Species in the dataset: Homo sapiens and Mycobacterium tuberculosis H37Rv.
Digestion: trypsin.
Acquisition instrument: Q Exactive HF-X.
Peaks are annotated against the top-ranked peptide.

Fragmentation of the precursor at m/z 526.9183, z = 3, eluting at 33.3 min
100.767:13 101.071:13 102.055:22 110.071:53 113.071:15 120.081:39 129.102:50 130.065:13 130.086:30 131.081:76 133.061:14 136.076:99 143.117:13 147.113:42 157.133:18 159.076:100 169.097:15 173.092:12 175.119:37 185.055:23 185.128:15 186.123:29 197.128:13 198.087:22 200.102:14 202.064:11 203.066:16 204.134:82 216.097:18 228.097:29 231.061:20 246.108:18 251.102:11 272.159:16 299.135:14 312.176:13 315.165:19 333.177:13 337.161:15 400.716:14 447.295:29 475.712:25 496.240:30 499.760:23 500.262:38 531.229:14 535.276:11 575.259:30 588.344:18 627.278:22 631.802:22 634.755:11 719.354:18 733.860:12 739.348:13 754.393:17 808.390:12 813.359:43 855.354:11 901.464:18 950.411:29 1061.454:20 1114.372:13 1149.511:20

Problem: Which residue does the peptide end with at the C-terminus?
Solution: The residue is lysine (K).

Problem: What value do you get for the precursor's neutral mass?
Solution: (m/z − 1.00728) × 3 = 1577.733 Da.

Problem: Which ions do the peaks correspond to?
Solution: 101.071 (imm(Q)); 102.055 (imm(E)); 110.071 (imm(H)); 129.102 (y1-H2O); 130.086 (y1-NH3); 131.081 (a2); 136.076 (imm(Y)); 147.113 (y1); 157.133 (int AI-CO); 159.076 (b2); 185.128 (int AI); 186.123 (y2-H2O); 198.087 (int GSA-H2O); 200.102 (int AQ); 204.134 (y2); 216.097 (int GSA); 228.097 (b3-H2O); 246.108 (b3); 272.159 (int SAI); 299.135 (b4-H2O); 315.165 (y3-H2O); 333.177 (y3); 337.161 (int AQH); 475.712 (y7²⁺); 496.240 (y4); 531.229 (y8-NH3²⁺); 575.259 (y9²⁺); 627.278 (y5); 631.802 (y10²⁺); 739.348 (y13²⁺); 813.359 (y6); 950.411 (y7); 1061.454 (y8-NH3); 1149.511 (y9)

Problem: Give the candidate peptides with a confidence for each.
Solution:
1. TGSAIAQHWMYEGK: very strong

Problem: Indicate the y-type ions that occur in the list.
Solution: y1, y2, y3, y4, y5, y6, y7, y9, y10 and y13.

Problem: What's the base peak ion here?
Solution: Ion b2 is the peak at m/z 159.076: the first 2 residues (TG), charge 1+.

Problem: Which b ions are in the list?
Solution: b2 and b3.